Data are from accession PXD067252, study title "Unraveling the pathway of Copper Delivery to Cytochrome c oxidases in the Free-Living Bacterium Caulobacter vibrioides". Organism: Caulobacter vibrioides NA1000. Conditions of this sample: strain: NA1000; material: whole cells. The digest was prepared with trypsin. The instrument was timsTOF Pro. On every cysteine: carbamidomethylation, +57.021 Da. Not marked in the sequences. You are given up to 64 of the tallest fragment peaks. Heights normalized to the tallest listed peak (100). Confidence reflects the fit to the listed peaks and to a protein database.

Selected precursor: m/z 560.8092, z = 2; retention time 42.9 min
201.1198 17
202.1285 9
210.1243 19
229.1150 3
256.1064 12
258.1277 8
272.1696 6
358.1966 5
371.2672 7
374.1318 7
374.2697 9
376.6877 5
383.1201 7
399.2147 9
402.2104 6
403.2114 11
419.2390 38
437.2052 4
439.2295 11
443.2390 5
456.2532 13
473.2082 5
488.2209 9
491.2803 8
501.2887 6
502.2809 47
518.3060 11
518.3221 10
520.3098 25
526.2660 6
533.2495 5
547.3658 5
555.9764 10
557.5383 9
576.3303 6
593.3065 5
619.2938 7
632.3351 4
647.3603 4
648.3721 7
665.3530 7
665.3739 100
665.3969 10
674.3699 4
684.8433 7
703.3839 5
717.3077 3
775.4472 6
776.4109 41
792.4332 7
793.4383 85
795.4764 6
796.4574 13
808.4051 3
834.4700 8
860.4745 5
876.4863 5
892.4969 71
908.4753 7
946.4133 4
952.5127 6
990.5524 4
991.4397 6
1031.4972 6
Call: VLDQAYKAGR (80%); else something unlisted (20%)
Peak labels:
456.2532: b4+
665.3739: y6+
776.4109: y7-NH3+
793.4383: y7+
908.4753: y8+